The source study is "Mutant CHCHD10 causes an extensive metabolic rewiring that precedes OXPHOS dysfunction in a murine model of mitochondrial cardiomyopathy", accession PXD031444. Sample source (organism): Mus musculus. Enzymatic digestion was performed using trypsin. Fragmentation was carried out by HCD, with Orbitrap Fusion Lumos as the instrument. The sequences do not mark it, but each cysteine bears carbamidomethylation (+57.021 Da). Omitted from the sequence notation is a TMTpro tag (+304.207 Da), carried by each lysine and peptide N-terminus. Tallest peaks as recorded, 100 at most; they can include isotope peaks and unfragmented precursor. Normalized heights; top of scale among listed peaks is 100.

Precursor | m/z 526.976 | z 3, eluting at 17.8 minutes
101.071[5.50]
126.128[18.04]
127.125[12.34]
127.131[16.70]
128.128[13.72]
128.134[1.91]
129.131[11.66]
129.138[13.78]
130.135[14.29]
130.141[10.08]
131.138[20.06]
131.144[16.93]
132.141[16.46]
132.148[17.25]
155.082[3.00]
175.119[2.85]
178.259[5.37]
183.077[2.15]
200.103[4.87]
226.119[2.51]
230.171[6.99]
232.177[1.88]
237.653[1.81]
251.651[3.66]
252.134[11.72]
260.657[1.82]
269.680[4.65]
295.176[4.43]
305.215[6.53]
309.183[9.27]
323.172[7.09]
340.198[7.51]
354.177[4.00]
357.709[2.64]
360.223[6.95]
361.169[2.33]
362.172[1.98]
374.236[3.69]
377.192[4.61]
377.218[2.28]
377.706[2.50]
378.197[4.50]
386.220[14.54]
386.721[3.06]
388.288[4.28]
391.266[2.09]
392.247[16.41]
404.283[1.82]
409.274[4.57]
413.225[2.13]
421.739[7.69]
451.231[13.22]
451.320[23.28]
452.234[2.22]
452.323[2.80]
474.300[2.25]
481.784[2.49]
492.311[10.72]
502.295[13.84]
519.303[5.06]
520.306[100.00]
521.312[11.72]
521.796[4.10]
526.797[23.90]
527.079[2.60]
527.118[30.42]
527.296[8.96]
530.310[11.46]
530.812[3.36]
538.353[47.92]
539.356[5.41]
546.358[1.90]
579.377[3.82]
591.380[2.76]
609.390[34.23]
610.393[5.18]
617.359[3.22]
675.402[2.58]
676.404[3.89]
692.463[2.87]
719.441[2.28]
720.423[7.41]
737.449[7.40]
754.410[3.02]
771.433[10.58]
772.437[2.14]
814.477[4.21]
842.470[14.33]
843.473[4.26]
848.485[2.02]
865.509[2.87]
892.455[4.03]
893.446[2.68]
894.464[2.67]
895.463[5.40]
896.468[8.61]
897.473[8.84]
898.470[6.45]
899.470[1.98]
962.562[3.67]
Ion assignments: 451.320 y1 +K; 538.353 y2 +S; 269.680 y2²⁺; 609.390 y3 +A; 737.449 y4 +Q; 865.509 y6 +GA; 962.562 y7 +P; 481.784 y7²⁺; 530.310 y8²⁺ +P; 392.247 b1 +S; 520.306 b2 +Q; 617.359 b3 +P; 771.433 b5 +PG; 842.470 b6 +A; 591.380 y3-H2O; 719.441 y4-H2O; 720.423 y4-NH3; 360.223 y4-H2O²⁺; 848.485 y6-NH3; 521.796 y8-NH3²⁺; 502.295 b2-H2O; 754.410 b5-NH3; 492.311 a2; 814.477 a6; 155.082 internal-PG; 200.103 internal-AQ; 226.119 internal-QP; 252.134 internal-PPG; 323.172 internal-QPP; 354.177 internal-PGAQ; 451.231 internal-PPGAQ; 101.071 immonium Q; 305.215 tag ion; 126.128 tag reporter; 127.125 tag reporter; 127.131 tag reporter; 128.128 tag reporter; 128.134 tag reporter; 129.131 tag reporter; 129.138 tag reporter; 130.135 tag reporter; 130.141 tag reporter; 131.138 tag reporter; 131.144 tag reporter; 132.141 tag reporter; 132.148 tag reporter; 452.234 internal-PPGAQ iso1; 452.323 y1 iso1; 521.312 b2 iso1; 530.812 y8²⁺ iso1; 539.356 y2 iso1; 610.393 y3 iso1; 772.437 b5 iso1; 843.473 b6 iso1
Top hit: SQPPGAQASK (0.99)
Modifications: only the fixed ones
Chemical formula: C56[13C]14H117N15[15N]4O21
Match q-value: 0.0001
Source protein: Synaptopodin-2 (Synpo2, Q91YE8)
Residues: 933-942
Taxon: Mus musculus
Stretches of unproven order: none